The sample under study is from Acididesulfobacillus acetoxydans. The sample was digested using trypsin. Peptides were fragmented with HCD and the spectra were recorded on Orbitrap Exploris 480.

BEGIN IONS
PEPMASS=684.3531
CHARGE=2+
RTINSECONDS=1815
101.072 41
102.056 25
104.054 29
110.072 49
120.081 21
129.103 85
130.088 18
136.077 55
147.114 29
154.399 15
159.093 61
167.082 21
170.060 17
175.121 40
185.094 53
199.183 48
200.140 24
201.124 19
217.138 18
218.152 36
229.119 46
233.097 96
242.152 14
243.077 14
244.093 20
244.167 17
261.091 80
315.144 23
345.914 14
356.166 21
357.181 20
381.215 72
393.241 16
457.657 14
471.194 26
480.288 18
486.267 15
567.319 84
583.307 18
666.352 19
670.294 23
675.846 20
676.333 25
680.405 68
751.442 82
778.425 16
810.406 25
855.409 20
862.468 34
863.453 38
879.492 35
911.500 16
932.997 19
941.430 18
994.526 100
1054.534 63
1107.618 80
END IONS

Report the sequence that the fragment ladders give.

The precursor at m/z 684.3531, charge 2+, has a neutral mass of 1366.692 Da.

The y ions, taken from the C-terminus, build up from water plus a proton (19.018):
y1 147.114: +128.096 = K
y2 218.152: +71.038 = A
y3 381.215: +163.063 = Y
y4 480.288: +99.073 = V
y5 567.319: +87.031 = S
y6 680.405: +113.086 = L/I
y7 751.442: +71.037 = A
y8 879.492: +128.050 = Q
y9 994.526: +115.034 = D
y10 1107.618: +113.092 = L/I
Delta (MH+ - last y): 260.08 = a gap that may be E + M (this step gives no order)

Partial sequence: <260.08>LDQALSVYAK. Read L as L or I.

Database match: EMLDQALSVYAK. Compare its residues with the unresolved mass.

260.08 = EM (calculated 260.083)
Its calculated mass is 1366.680 Da, and the precursor gives 1366.692.

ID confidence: almost certain, 99%
Fragment annotation: imm(Q) at 101.072, a1 at 102.056, imm(M) at 104.054, y1-H2O at 129.103, y1-NH3 at 130.088, imm(Y) at 136.077, y1 at 147.114, y2-H2O at 200.140, y2-NH3 at 201.124, y2 at 218.152, int LD at 229.119, a2 at 233.097, b2-H2O at 243.077, int DQ at 244.093, b2 at 261.091, b3-H2O at 356.166, int LDQ at 357.181, y3 at 381.215, b4-H2O at 471.194, y4 at 480.288, y5 at 567.319, b6-H2O at 670.294, p-NH3++ at 675.846, y6 at 680.405, y7 at 751.442, y8-NH3 at 862.468, y8 at 879.492, y9 at 994.526, y10 at 1107.618